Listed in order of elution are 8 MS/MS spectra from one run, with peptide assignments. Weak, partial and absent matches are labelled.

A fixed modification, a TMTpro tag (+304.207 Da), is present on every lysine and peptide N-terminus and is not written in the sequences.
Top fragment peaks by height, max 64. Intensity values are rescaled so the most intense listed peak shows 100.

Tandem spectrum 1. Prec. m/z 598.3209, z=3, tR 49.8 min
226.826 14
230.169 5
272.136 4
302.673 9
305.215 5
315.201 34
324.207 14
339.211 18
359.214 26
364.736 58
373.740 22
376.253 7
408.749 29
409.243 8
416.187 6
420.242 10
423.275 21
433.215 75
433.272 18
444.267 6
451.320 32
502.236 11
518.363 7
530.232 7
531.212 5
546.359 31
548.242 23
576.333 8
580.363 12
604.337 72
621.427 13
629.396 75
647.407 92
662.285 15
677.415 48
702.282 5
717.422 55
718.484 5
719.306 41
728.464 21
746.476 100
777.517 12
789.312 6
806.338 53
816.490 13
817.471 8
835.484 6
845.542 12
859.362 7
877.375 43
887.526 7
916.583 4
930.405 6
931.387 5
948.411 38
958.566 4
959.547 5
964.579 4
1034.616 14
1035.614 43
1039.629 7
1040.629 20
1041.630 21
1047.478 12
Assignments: 433.22 (y4) | 548.24 (y5) | 662.29 (y6) | 719.31 (y7) | 806.34 (y8) | 877.38 (y9) | 948.41 (y10) | 1047.48 (y11) | 376.25 (b1) | 433.27 (b2) | 546.36 (b3) | 647.41 (b4) | 746.48 (b5) | 845.54 (b6) | 916.58 (b7) | 272.14 (y2-17) | 416.19 (y4-17) | 530.23 (y5-18) | 531.21 (y5-17) | 702.28 (y7-17) | 789.31 (y8-17) | 859.36 (y9-18) | 930.41 (y10-18) | 931.39 (y10-17) | 629.40 (b4-18) | 728.46 (b5-18) | 518.36 (a3) | 305.22 (cleaved tag)
Best candidate: AGITVVAASGNN(+0.98)GSNR
Probability: 0.99
Calculated monoisotopic mass: 1791.9400 Da
Backbone bonds with an ion: 12 of 15

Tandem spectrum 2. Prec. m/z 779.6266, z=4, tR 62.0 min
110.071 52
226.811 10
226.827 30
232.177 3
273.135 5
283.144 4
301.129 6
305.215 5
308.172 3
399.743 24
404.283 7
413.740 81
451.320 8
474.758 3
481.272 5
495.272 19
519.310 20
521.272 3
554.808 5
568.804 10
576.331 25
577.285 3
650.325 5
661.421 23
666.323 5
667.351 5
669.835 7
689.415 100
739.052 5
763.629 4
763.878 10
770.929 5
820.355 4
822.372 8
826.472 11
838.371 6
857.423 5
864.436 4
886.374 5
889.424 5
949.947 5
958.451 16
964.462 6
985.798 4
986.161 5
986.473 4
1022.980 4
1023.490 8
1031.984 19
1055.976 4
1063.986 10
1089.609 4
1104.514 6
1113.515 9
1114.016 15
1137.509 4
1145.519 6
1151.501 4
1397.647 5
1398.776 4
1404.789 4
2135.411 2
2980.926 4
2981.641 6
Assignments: 889.42 (y12^2+) | 1063.99 (y15^2+) | 1145.52 (y16^2+) | 404.28 (b1) | 519.31 (b2) | 576.33 (b3) | 689.42 (b4) | 826.47 (b5) | 413.74 (b5^2+) | 495.27 (b6^2+) | 568.80 (b7^2+) | 669.84 (b9^2+) | 667.35 (b12^3+) | 661.42 (a4) | 273.14 (int(HY-28)) | 301.13 (int(HY)) | 308.17 (int(GLH)) | 110.07 (imm(H)) | 305.22 (cleaved tag)
Best candidate: VDGLHYFSDNKDVDGDQTYM(+31.99)R
Probability: 0.35
Competing matches: another sequence or form, probability 0.65

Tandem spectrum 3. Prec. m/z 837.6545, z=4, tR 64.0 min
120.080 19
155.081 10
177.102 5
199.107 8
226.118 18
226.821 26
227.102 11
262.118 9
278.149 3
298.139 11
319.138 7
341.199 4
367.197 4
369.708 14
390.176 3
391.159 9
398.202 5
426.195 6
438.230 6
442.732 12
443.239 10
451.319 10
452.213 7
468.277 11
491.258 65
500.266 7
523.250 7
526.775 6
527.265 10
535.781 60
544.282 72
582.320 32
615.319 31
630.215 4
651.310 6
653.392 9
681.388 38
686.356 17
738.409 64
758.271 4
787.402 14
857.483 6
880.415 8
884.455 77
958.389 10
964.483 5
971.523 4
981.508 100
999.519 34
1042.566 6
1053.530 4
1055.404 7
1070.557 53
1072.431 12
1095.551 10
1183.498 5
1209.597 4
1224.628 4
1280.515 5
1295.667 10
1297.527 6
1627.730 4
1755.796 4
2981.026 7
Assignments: 544.28 (y5) | 615.32 (y6) | 686.36 (y7) | 787.40 (y8) | 884.46 (y9) | 442.73 (y9^2+) | 981.51 (y10) | 491.26 (y10^2+) | 1095.55 (y11) | 1209.60 (y12) | 1627.73 (y16) | 1755.80 (y18) | 468.28 (b1) | 582.32 (b2) | 681.39 (b3) | 738.41 (b4) | 999.52 (b6) | 1070.56 (b7) | 1224.63 (b9) | 1295.67 (b10) | 964.48 (y10-17) | 1053.53 (b7-17) | 653.39 (a3) | 971.52 (a6) | 1042.57 (a7) | 155.08 (int(PG)) | 199.11 (int(PT)) | 226.12 (int(APG)) | 227.10 (int(PE)) | 262.12 (int(FN)) | 298.14 (int(APE)) | 319.14 (int(GFN)) | 367.20 (int(PPTA)) | 390.18 (int(GFNA)) | 426.20 (int(PEAGA)) | 438.23 (int(PPTAA)) | 452.21 (int(PGAPE)) | 523.25 (int(PGAPEA)) | 120.08 (imm(F))
Best candidate: YNVGFNAPGAPEAGATN(-17.03)GYNNPPTAAPGNTR
Probability: 0.60
Competing matches: another sequence or form, probability 0.40

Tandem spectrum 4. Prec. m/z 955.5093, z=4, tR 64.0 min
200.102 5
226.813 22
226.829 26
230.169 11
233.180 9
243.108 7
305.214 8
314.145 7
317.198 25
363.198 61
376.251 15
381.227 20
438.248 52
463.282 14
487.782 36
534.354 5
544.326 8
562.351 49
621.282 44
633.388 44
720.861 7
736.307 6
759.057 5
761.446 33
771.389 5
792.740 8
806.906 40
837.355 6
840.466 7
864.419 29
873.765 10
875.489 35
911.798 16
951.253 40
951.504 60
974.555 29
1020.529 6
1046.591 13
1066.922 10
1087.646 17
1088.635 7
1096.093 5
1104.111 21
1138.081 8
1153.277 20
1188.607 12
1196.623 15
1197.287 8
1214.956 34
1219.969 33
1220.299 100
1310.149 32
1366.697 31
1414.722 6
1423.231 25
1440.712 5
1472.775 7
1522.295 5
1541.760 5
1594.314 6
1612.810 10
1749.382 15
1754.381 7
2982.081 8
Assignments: 363.20 (y3) | 621.28 (y5) | 736.31 (y6) | 837.36 (y7) | 1440.71 (y10) | 720.86 (y10^2+) | 1541.76 (y11) | 771.39 (y11^2+) | 1612.81 (y12) | 806.91 (y12^2+) | 864.42 (y13^2+) | 1138.08 (y15^2+) | 759.06 (y15^3+) | 1188.61 (y16^2+) | 792.74 (y16^3+) | 1310.15 (y18^2+) | 873.77 (y18^3+) | 1366.70 (y19^2+) | 1423.23 (y20^2+) | 1472.78 (y21^2+) | 376.25 (b1) | 463.28 (b2) | 562.35 (b3) | 633.39 (b4) | 761.45 (b5) | 875.49 (b6) | 974.56 (b7) | 1087.65 (b8) | 1046.59 (b14^2+) | 1104.11 (b15^2+) | 1066.92 (b22^3+) | 1414.72 (y20-17^2+) | 534.35 (a3) | 951.25 (p-17^4+) | 200.10 (int(AQ)) | 243.11 (int(QN)) | 314.15 (int(AQN)) | 305.21 (cleaved tag) | 951.50 (p-17^4+ M+1)
Best candidate: ASVAQNVILNETKDDATGNKTDE(+14.02)DSTR
Probability: 0.80
Competing matches: ASVAQNVILNETKDDATGNKTDED(+14.02)STR, probability 0.10

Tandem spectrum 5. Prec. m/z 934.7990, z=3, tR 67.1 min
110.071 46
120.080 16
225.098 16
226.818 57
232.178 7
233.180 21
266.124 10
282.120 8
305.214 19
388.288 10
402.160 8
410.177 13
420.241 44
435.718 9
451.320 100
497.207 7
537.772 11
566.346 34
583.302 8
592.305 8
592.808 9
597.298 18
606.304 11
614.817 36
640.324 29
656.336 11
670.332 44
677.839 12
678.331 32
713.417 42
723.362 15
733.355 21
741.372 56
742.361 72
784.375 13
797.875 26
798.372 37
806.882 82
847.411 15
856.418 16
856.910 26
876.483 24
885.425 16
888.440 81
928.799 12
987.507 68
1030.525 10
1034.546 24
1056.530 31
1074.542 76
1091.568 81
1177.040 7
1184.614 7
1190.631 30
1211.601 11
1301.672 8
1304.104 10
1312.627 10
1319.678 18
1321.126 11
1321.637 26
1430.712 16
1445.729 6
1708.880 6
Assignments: nothing assigned
Best candidate: unknown

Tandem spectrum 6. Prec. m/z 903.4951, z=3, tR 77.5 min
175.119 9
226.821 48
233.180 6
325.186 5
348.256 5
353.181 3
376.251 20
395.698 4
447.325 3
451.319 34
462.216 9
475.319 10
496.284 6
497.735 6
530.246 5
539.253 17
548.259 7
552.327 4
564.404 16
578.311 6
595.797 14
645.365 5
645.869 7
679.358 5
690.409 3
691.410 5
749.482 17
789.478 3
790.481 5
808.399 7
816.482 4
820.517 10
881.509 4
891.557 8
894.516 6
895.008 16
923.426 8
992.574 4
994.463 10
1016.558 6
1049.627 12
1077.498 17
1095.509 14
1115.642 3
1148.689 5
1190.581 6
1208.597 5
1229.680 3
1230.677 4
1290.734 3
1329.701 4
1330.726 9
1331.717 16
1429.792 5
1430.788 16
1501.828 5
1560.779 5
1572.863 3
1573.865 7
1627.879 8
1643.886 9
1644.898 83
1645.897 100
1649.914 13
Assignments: 451.32 (y1) | 564.40 (y2) | 749.48 (y4) | 820.52 (y5) | 891.56 (y6) | 1049.63 (y8) | 1148.69 (y9) | 578.31 (b3) | 679.36 (b4) | 808.40 (b5) | 923.43 (b6) | 994.46 (b7) | 1095.51 (b8) | 1208.60 (b9) | 1560.78 (b13) | 1077.50 (b8-18) | 1190.58 (b9-18) | 353.18 (int(AD(-18.01)LA))
Best candidate: SGETEDATIAD(-18.01)LAVGTAAGQIK
Probability: 0.75
Competing matches: SGETEDAT(-18.01)IADLAVGTAAGQIK, probability 0.05; another sequence or form, probability 0.20

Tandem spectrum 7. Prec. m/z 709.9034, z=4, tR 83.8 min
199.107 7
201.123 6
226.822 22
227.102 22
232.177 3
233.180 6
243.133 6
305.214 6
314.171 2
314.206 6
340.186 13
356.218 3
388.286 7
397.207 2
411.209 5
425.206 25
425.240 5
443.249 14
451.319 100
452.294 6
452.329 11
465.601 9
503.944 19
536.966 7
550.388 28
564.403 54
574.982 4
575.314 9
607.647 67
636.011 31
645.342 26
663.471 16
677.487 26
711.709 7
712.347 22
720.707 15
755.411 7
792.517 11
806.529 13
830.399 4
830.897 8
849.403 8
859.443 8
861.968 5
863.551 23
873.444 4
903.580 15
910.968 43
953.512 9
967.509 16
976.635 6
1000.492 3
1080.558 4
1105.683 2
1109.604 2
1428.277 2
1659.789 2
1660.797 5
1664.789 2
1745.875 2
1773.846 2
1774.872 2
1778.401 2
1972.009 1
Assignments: nothing assigned
Best candidate: unassigned

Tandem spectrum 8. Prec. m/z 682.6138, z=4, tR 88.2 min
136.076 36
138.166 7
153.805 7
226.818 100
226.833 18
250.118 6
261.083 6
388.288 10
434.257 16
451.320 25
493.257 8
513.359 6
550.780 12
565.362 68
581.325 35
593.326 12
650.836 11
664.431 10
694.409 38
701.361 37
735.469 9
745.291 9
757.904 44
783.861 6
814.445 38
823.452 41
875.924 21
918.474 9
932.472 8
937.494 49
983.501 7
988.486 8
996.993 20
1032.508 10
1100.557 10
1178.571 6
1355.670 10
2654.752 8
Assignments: 451.32 (y1) | 565.36 (y2) | 664.43 (y3) | 735.47 (y4) | 593.33 (y8^2+) | 650.84 (y9^2+) | 701.36 (y10^2+) | 757.90 (y11^2+) | 814.45 (y12^2+) | 434.26 (b1) | 581.33 (b2) | 694.41 (b3) | 823.45 (b4) | 937.49 (b5) | 1100.56 (b6) | 136.08 (imm(Y))
Best candidate: EFLENYLLTDEGLEAVNK with a sodium ion in place of a proton (+21.982 Da); the site is not settled
Probability: 0.90

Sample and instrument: Proteins were digested with trypsin. The spectra were recorded on Orbitrap Fusion Lumos.